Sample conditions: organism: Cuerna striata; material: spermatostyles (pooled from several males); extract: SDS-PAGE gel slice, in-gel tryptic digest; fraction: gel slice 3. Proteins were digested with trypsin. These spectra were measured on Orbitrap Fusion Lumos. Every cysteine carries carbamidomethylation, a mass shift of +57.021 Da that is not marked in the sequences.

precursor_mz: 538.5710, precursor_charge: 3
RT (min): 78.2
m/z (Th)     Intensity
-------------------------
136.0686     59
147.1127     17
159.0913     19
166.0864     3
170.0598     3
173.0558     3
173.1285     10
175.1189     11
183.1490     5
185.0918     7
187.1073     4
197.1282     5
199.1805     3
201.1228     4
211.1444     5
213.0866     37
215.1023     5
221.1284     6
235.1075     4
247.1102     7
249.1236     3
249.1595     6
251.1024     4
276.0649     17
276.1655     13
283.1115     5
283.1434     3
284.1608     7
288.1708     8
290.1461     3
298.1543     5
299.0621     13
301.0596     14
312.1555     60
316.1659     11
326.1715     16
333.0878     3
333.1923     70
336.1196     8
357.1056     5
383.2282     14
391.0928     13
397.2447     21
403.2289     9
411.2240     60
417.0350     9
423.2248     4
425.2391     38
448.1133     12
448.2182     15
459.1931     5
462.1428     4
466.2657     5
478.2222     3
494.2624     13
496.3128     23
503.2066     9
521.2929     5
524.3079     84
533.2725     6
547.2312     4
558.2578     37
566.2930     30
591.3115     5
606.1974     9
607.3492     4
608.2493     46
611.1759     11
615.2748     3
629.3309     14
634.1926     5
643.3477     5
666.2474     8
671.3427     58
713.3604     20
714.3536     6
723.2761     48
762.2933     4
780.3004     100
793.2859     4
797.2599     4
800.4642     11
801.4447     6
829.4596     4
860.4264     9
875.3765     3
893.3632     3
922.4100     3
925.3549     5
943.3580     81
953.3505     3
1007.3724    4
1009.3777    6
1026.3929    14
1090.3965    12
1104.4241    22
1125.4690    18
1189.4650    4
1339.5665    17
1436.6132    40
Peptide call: VPDIVM[Oxidation]YGDCDWK [50%]; else IPDVVM[Oxidation]YGDCDWK [40%]
Neutral mass: 1612.691 Da
Fragment annotation for the first candidate:
y6 780.3004
b5 524.3079
y7 943.3580
y2 333.1923
b3 312.1555
b6 671.3427
y5 723.2761
y4 608.2493
b4 425.2391
int. PD 213.0866
a5 496.3128
a4 397.2447
immonium W 159.0913
y9-CH4SO 1125.4690
y1 147.1127
int. DC 276.0649
int. PDI 326.1715
y3 448.2182
y8-CH4SO 1026.3929
int. DCD 391.0928
y8 1090.3965
int. GDCD 448.1133
y2-NH3 316.1659
int. YGD 336.1196
int. PD-CO 185.0918
a3 284.1608
int. VM[Oxidation] 247.1102
a6 643.3477
y7-H2O 925.3549
b2 197.1282
int. CDW 462.1428
y9 1189.4650
b6-CH4SO 607.3492
y6-H2O 762.2933
int. GD 173.0558
int. GDC 333.0878